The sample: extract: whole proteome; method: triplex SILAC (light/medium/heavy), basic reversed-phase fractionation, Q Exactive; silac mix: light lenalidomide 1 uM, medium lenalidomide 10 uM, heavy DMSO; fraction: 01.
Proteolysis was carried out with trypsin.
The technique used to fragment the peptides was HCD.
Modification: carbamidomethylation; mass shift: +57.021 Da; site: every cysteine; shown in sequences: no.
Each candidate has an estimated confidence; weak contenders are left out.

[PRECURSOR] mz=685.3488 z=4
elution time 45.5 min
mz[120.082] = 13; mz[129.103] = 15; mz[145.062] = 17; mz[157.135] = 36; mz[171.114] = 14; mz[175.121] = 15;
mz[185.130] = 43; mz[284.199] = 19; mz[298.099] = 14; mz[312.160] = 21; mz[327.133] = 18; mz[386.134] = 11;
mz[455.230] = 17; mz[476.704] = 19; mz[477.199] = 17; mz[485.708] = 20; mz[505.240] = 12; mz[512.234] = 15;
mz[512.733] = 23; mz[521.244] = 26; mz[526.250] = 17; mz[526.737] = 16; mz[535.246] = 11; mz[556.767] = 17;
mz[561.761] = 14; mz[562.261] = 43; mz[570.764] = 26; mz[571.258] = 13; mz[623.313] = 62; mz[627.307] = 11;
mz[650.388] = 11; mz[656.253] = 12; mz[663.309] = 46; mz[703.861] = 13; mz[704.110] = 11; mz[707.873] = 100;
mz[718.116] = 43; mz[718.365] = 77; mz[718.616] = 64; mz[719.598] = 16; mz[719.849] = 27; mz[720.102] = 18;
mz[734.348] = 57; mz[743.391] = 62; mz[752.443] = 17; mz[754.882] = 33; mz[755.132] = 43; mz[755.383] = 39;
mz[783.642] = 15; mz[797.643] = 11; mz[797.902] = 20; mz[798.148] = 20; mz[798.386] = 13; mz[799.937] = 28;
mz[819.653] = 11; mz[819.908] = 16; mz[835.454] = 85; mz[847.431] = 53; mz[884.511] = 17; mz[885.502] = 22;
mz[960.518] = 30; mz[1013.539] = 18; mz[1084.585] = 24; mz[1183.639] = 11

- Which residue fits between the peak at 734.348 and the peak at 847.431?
  Gap of 113.083 observed, consistent with residue mass 113.084 for leucine or isoleucine (L/I).

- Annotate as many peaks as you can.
  y1 +R at 175.121, y4 +SQD at 505.240, y5 +G at 562.261, y6 +T at 663.309, y7 +A at 734.348, y8 +L at 847.431, y9 +L at 960.518, y13++ at 707.873, y14++ +A at 743.391, y15++ +I at 799.937, y16++ +A at 835.454, b2 +CH at 298.099, b5 +DKD at 656.253, b8++ +INS at 485.708, b9++ +V at 535.246, b10++ +A at 570.764, b11++ +I at 627.307, b8-H2O++ at 476.704, b8-NH3++ at 477.199, b9-NH3++ at 526.737, b10-H2O++ at 561.761, internal-GS at 145.062, internal-AI-CO at 157.135, internal-VA at 171.114, internal-AI at 185.130, internal-VAI at 284.199, internal-PND at 327.133, internal-PNDK at 455.230

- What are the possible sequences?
  CHDKDINSVAIAPNDKLLATGSQDR
Conf.: high
Next best: nothing close

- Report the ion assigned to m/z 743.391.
  m/z 743.391 corresponds to y14++, i.e. the last 14 residues (APNDKLLATGSQDR), charge 2+.